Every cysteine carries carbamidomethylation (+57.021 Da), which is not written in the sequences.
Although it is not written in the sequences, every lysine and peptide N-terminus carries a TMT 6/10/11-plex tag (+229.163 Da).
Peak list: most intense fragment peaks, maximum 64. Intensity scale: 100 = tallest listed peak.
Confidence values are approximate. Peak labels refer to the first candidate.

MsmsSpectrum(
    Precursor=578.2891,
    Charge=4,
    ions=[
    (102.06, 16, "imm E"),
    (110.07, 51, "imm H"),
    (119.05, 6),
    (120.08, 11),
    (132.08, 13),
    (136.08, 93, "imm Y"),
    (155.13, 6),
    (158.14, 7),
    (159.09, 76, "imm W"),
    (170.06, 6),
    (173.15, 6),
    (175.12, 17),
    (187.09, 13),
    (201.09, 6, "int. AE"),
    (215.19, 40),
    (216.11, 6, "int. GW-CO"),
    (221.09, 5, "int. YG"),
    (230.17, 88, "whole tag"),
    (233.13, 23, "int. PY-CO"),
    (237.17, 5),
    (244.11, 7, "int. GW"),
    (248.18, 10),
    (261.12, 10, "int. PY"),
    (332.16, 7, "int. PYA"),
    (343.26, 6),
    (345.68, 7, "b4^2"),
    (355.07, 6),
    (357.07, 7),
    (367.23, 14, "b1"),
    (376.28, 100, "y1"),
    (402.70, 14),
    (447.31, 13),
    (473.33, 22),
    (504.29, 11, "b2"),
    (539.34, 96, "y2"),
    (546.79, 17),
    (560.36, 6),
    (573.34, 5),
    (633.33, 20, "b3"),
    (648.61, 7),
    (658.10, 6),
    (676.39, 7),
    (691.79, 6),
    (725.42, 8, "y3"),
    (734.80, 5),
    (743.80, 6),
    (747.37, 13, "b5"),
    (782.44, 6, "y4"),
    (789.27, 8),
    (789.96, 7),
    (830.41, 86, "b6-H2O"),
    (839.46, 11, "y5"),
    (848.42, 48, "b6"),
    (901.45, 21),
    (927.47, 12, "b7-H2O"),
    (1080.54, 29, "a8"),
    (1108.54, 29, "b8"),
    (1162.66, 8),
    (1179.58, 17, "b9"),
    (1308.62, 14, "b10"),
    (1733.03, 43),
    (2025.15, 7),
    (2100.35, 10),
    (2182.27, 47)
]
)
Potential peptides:
1. HHEGGTPYAEYGGWYK, probability 99%
Mass error: +0.1 ppm; Explained intensity: 68%; Bond coverage: 14 of 15; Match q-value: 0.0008; Source protein: Kinesin light chain 4 (KLC4, Q9NSK0); Position in protein: 439-454; Organism: Homo sapiens; Precursor neutral mass: 2309.127 Da; Residues the ladder does not order: P7-Y8

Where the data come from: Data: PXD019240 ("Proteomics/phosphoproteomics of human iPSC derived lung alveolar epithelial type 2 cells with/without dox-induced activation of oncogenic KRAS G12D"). Organism(s): Homo sapiens. Recorded for this sample: strain: iPSC line with NKX2-1 GFP and SFTPC tdTomato reporters; material: iPSC-derived alveolar epithelial type 2 cells; genotype: doxycycline-inducible KRAS G12D in AAVS1; extract: whole proteome; tmt mix: doxycycline vs vehicle. The protease here was trypsin. The spectra were recorded on Q Exactive HF-X. Fragments with a clear isotope pattern were recalculated as singly charged ions.